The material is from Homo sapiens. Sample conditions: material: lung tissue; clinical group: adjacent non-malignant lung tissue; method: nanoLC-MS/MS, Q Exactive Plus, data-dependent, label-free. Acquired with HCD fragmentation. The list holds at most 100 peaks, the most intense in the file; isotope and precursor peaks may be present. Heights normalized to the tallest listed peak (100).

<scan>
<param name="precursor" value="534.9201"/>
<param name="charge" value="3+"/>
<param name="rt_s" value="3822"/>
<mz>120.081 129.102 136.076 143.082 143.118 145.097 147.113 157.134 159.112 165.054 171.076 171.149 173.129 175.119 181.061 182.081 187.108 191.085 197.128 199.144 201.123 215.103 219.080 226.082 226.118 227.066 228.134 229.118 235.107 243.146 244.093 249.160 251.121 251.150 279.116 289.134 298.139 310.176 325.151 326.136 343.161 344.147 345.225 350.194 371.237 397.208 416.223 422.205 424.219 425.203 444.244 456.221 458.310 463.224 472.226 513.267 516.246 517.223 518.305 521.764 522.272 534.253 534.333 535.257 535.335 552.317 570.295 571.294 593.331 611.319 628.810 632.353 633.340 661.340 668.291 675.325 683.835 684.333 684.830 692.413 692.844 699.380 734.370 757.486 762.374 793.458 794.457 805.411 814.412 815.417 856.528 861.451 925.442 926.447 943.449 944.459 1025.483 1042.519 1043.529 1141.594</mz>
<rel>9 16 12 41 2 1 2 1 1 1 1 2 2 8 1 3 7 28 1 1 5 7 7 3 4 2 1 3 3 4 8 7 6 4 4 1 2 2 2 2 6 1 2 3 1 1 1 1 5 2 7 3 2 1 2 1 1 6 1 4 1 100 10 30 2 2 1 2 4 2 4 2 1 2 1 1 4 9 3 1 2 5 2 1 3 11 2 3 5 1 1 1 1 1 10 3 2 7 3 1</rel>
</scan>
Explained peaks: 120.081 -> immonium F; 136.076 -> immonium Y; 182.081 -> y1; 191.085 -> a2; 219.080 -> b2; 310.176 -> y2; 326.136 -> int VED-H2O; 343.161 -> int QDV; 344.147 -> int VED; 350.194 -> y5²⁺; 371.237 -> int KNK; 424.219 -> y3; 463.224 -> y7-H2O²⁺; 472.226 -> y7²⁺; 518.305 -> int FKNK; 521.764 -> y8²⁺; 552.317 -> y4; 571.294 -> y9²⁺; 628.810 -> y10²⁺; 683.835 -> y11-H2O²⁺; 684.333 -> y11-NH3²⁺; 684.830 -> y11-NH3²⁺+i; 692.844 -> y11²⁺; 699.380 -> y5; 814.412 -> y6; 815.417 -> y6+i; 925.442 -> y7-H2O; 926.447 -> y7-H2O+i; 943.449 -> y7; 944.459 -> y7+i; 1025.483 -> y8-NH3; 1042.519 -> y8; 1043.529 -> y8+i; 1141.594 -> y9
Best candidate: SMQDVVEDFKNKY [secure, 99%]
Molecular formula: C70H107N17O24S
Share of listed intensity explained: 30%
Protein match: Keratin, type II cytoskeletal 7 (KRT7, P08729)
Location: 168-180
Observed mass: 1601.738 Da
Order not shown by the fragments: S1-M2